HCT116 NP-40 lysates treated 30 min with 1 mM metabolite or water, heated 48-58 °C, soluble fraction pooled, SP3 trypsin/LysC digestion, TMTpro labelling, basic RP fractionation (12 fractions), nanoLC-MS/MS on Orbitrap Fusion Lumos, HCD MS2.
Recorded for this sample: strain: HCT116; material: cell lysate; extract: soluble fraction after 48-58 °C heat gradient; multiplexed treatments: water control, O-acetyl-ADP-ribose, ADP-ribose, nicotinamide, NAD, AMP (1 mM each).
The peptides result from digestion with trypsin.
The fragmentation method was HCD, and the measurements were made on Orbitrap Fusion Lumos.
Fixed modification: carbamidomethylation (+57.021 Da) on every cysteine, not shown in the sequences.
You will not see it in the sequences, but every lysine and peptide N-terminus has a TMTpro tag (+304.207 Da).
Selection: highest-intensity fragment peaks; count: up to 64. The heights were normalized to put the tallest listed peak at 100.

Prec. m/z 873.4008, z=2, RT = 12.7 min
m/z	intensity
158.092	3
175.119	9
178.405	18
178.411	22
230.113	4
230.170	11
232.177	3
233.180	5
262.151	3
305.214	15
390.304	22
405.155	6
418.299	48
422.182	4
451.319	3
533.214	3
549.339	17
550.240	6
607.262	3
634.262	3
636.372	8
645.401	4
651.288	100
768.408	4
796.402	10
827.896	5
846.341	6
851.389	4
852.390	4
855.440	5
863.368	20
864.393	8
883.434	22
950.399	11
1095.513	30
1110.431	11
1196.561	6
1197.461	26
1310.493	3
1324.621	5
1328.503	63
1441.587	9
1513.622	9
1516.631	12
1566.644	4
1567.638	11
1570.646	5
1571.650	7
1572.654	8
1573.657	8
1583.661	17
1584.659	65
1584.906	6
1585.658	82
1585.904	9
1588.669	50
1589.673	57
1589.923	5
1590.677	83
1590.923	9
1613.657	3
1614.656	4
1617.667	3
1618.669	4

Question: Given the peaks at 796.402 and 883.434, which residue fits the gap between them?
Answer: Spacing 87.032 -> serine (S), residue mass 87.032.

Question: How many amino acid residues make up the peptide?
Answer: Residue count: 12.

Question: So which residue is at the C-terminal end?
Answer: Arginine (R).

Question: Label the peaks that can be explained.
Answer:
- y_1-NH3, 158.092
- y_1, 175.119
- internal-TQ, 230.113
- y_2, 262.151
- intact tag, 305.214
- a_1, 390.304
- y_3-NH3, 405.155
- b_1, 418.299
- y_3, 422.182
- y_4-NH3, 533.214
- b_2, 549.339
- y_4, 550.240
- y_5-NH3, 634.262
- b_3, 636.372
- y_5, 651.288
- a_4, 768.408
- b_4, 796.402
- y_7-NH3, 846.341
- a_5, 855.440
- y_7, 863.368
- prec-H2O++, 864.393
- b_5, 883.434
- y_8, 950.399
- b_7, 1095.513
- y_9, 1110.431
- b_8, 1196.561
- y_10, 1197.461
- y_11-H2O, 1310.493
- b_9, 1324.621
- y_11, 1328.503

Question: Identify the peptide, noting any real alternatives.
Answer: IMSCSPDTQCSR 99%